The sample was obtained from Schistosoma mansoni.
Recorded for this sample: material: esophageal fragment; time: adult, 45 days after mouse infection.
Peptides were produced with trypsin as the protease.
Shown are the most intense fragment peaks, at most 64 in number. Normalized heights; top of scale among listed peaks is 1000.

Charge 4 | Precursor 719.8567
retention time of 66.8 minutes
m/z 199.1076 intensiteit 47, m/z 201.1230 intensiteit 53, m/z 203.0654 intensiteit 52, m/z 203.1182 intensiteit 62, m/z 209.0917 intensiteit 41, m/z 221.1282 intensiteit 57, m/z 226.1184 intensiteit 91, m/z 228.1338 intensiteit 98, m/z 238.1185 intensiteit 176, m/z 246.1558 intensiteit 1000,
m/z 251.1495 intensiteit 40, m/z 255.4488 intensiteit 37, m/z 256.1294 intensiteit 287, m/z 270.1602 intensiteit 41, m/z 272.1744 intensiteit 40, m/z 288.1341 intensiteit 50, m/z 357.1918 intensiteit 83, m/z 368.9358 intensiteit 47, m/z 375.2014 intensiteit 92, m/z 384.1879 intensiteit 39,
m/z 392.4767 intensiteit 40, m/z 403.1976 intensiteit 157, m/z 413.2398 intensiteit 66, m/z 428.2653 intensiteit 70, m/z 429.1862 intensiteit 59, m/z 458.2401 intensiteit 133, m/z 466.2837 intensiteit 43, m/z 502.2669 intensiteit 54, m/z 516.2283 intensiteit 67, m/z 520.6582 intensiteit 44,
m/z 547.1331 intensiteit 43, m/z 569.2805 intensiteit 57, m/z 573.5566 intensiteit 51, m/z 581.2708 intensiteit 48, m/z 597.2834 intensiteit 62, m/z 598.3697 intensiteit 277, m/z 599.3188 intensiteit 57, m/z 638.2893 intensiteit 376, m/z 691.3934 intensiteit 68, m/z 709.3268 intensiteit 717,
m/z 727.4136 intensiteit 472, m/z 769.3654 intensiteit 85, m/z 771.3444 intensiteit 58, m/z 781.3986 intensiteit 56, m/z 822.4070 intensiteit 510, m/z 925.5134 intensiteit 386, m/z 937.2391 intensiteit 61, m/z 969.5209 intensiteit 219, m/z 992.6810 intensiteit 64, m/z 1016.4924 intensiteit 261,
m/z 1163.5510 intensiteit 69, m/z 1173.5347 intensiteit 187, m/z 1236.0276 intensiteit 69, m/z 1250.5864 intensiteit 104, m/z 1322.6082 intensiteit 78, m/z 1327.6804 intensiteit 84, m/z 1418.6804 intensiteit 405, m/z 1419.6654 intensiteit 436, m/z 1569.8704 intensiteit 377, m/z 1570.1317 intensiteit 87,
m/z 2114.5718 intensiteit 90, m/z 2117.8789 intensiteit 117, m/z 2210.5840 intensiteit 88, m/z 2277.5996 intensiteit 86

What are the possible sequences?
{"KWIGIEPTPGTFMPASFGHLAGGYDAR": "probable, 90%"}

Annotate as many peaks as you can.
246.1558	y2
709.3268	y7
822.4070	y8
727.4136	b6
1418.6804	y14
925.5134	b8
638.2893	y6
256.1294	internal TPG
598.3697	b5
1016.4924	y10
238.1185	internal TPG-18
403.1976	y8-17^2+
1250.5864	y12
357.1918	internal WIG
428.2653	b3
1163.5510	y11
413.2398	internal IGIE
429.1862	internal SFGH
581.2708	y5
199.1076	internal PT
251.1495	internal HL